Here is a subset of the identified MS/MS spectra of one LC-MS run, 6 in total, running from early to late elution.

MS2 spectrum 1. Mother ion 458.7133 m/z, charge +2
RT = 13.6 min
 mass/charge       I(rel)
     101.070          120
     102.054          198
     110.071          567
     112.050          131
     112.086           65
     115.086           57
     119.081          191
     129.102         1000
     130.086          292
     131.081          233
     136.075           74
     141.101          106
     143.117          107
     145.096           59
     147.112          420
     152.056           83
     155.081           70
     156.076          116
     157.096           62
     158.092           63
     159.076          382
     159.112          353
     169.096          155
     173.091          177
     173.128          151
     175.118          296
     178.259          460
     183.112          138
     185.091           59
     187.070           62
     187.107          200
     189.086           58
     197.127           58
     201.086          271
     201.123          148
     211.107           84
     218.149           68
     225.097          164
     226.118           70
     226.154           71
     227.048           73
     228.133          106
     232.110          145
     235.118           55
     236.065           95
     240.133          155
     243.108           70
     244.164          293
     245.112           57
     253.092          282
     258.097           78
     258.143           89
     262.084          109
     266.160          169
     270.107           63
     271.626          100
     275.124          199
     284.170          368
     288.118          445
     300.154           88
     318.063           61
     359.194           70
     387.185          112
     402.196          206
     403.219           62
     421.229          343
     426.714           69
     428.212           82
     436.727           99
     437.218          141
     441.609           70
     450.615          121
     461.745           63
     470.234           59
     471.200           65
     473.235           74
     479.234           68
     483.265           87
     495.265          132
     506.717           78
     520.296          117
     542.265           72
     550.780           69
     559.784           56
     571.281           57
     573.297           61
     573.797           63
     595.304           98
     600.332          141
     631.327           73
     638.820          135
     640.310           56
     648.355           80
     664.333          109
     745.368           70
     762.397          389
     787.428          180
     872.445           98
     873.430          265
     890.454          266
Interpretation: DHADLM[Oxidation]AK
Confidence in the match: very likely
Mass error: +0.0 ppm
Share of listed intensity explained: 22%
Backbone bonds with an ion: 3 of 7
Interpreted peaks: {"110.071": "immonium H", "129.102": "y1-18", "130.086": "y1-17", "147.112": "y1", "201.123": "y2-17", "218.149": "y2", "225.097": "a2", "253.092": "b2", "426.714": "precursor-64^2", "600.332": "y6-64", "664.333": "y6"}

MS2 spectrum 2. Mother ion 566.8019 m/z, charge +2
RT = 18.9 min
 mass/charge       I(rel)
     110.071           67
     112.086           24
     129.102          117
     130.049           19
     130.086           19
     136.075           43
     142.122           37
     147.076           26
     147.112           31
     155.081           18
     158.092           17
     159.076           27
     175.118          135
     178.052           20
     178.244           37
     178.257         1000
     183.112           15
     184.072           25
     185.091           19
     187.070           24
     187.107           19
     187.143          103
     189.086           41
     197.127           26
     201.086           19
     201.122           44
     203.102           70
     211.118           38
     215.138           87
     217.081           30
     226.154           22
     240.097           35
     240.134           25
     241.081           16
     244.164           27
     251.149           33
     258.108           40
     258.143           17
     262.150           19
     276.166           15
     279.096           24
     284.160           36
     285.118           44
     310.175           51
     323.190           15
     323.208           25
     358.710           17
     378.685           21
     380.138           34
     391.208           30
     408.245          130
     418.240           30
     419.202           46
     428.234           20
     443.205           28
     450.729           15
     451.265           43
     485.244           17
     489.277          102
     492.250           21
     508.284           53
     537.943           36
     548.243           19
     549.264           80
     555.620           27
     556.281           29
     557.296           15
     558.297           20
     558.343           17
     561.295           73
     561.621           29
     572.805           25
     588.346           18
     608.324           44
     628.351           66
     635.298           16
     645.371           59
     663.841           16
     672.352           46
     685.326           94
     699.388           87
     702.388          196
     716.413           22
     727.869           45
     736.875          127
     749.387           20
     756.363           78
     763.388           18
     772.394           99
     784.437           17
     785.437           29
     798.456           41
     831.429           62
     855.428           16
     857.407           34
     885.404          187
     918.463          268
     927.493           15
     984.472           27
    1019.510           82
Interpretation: ITSEGGVASGVR
Confidence in the match: near certain
Mass error: +0.7 ppm
Share of listed intensity explained: 24%
Backbone bonds with an ion: 9 of 11
Interpreted peaks: {"112.086": "immonium R-17", "158.092": "y1-17", "175.118": "y1", "187.143": "a2", "197.127": "b2-18", "215.138": "b2", "240.134": "int VAS-18", "258.143": "int VAS", "284.160": "b3-18", "323.190": "y7^2", "418.240": "y4", "450.729": "y10-18^2", "489.277": "y5", "588.346": "y6", "645.371": "y7", "702.388": "y8", "831.429": "y9", "918.463": "y10", "1019.510": "y11"}

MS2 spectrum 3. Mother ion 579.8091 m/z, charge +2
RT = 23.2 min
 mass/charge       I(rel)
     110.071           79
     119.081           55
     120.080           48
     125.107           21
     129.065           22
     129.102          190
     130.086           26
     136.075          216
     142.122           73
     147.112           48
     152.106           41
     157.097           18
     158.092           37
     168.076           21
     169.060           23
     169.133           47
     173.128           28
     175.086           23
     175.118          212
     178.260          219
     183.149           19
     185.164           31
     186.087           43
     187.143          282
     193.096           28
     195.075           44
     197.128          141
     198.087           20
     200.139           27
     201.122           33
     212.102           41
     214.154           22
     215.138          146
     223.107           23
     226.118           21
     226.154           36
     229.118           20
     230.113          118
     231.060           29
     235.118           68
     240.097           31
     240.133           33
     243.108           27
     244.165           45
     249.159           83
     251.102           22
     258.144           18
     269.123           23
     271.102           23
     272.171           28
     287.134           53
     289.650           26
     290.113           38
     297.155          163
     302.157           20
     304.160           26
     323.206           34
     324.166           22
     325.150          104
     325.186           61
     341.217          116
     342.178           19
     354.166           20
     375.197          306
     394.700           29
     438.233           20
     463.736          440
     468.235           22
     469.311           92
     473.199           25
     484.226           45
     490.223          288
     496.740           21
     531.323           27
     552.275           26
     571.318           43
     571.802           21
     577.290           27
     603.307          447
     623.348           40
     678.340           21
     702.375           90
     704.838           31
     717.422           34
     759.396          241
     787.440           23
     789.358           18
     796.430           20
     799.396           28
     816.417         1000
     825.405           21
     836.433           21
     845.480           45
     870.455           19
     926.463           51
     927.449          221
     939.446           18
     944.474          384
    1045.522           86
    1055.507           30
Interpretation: LTQGGVLDAER
Confidence in the match: near certain
Mass error: -0.3 ppm
Share of listed intensity explained: 64%
Backbone bonds with an ion: 10 of 10
Interpreted peaks: {"129.102": "int GV-28", "157.097": "int GV", "158.092": "y1-17", "175.118": "y1", "186.087": "int QG", "187.143": "a2", "197.128": "b2-18", "201.122": "int LD-28", "212.102": "int TQ-18", "215.138": "b2", "229.118": "int LD", "230.113": "int TQ", "243.108": "int QGG", "287.134": "y2-17", "302.157": "y5^2", "304.160": "y2", "325.186": "b3-18", "342.178": "int QGGV", "375.197": "y3", "463.736": "y9-18^2", "473.199": "y4-17", "490.223": "y4", "603.307": "y5", "702.375": "y6", "759.396": "y7", "799.396": "y8-17", "816.417": "y8", "926.463": "y9-18", "927.449": "y9-17", "944.474": "y9", "1045.522": "y10"}

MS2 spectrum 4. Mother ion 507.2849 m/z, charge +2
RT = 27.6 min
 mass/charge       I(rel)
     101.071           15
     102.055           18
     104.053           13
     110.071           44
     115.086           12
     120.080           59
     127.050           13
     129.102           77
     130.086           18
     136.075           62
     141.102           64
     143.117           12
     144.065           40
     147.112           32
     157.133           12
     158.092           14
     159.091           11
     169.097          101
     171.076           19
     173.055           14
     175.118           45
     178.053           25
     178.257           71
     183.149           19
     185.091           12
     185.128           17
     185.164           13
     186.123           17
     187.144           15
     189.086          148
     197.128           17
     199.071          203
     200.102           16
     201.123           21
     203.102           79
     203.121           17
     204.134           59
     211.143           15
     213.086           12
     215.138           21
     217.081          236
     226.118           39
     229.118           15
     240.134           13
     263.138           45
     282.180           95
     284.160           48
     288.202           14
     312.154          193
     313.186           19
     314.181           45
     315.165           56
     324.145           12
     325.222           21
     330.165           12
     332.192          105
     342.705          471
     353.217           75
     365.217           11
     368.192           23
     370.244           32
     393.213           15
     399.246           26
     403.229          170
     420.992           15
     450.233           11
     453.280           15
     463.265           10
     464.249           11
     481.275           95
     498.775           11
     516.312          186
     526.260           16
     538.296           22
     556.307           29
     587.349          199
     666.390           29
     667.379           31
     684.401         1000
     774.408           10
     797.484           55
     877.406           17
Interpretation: DTLPALAQGK
Confidence in the match: near certain
Mass error: -0.1 ppm
Share of listed intensity explained: 79%
Backbone bonds with an ion: 8 of 9
Interpreted peaks: {"101.071": "immonium Q", "129.102": "y1-18", "130.086": "y1-17", "141.102": "int PA-28", "147.112": "y1", "157.133": "int AL-28", "169.097": "int PA", "183.149": "int LP-28", "185.128": "int AL", "186.123": "y2-18", "187.144": "int TL-28", "189.086": "a2", "197.128": "int TL-18", "199.071": "b2-18", "200.102": "int AQ", "204.134": "y2", "211.143": "int LP", "215.138": "int TL", "217.081": "b2", "282.180": "int LPA", "312.154": "b3-18", "313.186": "int LAQ", "314.181": "y3-18", "315.165": "y3-17", "330.165": "b3", "332.192": "y3", "342.705": "y7^2", "353.217": "int PALA", "399.246": "y8^2", "403.229": "y4", "481.275": "int PALAQ", "498.775": "precursor-17^2", "516.312": "y5", "538.296": "int PALAQG", "587.349": "y6", "667.379": "y7-17", "684.401": "y7", "797.484": "y8"}

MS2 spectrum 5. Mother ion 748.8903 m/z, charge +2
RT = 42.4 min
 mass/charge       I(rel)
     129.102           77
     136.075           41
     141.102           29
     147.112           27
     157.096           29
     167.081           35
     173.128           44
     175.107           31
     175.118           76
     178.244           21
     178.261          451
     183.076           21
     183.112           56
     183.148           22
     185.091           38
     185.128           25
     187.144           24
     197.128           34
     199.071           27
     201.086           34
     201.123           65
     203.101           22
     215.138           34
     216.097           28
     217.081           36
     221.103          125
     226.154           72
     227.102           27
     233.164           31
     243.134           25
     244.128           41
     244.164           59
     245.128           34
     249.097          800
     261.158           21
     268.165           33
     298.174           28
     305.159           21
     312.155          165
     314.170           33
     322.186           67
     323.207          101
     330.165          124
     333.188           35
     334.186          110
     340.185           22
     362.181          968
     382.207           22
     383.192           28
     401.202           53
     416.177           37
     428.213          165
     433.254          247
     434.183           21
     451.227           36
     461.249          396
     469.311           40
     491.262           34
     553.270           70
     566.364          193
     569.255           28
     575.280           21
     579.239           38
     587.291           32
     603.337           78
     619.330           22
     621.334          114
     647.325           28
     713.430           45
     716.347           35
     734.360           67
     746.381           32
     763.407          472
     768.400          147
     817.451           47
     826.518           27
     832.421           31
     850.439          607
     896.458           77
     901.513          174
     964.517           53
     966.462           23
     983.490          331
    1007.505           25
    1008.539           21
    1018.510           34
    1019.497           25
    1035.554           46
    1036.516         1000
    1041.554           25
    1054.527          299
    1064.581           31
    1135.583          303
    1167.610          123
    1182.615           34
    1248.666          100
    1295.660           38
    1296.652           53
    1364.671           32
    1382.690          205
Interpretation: ISELASQFGLEFR
Confidence in the match: near certain
Mass error: -0.7 ppm
Share of listed intensity explained: 28%
Backbone bonds with an ion: 10 of 12
Interpreted peaks: {"173.128": "a2", "175.118": "y1", "183.112": "b2-18", "201.123": "b2", "305.159": "y2-17", "312.155": "b3-18", "314.170": "int ELA", "322.186": "y2", "330.165": "b3", "401.202": "int SELA", "451.227": "y3", "621.334": "y5", "768.400": "y6", "896.458": "y7", "966.462": "y8-17", "983.490": "y8", "1036.516": "y9-18", "1054.527": "y9", "1167.610": "y10", "1296.652": "y11"}

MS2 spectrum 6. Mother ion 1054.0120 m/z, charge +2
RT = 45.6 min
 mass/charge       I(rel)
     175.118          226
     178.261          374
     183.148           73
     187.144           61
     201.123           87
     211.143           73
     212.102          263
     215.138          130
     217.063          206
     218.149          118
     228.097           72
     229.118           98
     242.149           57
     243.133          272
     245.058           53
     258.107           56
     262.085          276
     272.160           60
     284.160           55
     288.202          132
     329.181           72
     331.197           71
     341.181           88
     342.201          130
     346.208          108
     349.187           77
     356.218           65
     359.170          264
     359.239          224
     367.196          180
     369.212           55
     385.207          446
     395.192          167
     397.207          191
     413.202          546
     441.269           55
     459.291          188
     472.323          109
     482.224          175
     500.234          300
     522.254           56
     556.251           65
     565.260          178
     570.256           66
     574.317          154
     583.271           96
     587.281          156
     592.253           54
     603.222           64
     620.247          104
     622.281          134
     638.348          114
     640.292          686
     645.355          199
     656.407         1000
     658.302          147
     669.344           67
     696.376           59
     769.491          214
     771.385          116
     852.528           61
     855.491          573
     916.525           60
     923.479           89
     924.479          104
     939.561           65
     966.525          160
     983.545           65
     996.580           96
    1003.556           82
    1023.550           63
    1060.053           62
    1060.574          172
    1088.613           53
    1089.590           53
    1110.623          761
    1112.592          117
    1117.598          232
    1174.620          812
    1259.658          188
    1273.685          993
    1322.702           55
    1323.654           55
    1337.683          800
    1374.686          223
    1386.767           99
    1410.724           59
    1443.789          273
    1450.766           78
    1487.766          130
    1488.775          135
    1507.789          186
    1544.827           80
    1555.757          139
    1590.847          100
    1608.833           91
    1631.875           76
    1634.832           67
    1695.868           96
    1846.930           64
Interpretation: M[Oxidation]NPNFLDFEQPIADLQAK
Confidence in the match: near certain
Mass error: +0.1 ppm
Share of listed intensity explained: 18%
Backbone bonds with an ion: 13 of 17
Interpreted peaks: {"201.123": "y2-17", "218.149": "y2", "245.058": "b2-17", "262.085": "b2", "329.181": "y3-17", "346.208": "y3", "459.291": "y4", "556.251": "b5-64", "574.317": "y5", "592.253": "a5", "603.222": "b5-17", "620.247": "b5", "645.355": "y6", "855.491": "y8", "966.525": "y9-17", "983.545": "y9", "1112.592": "y10", "1259.658": "y11", "1374.686": "y12", "1487.766": "y13", "1488.775": "y13 iso1", "1634.832": "y14"}

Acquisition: The protease used was trypsin. Acquisition: HCD on Orbitrap Fusion Lumos.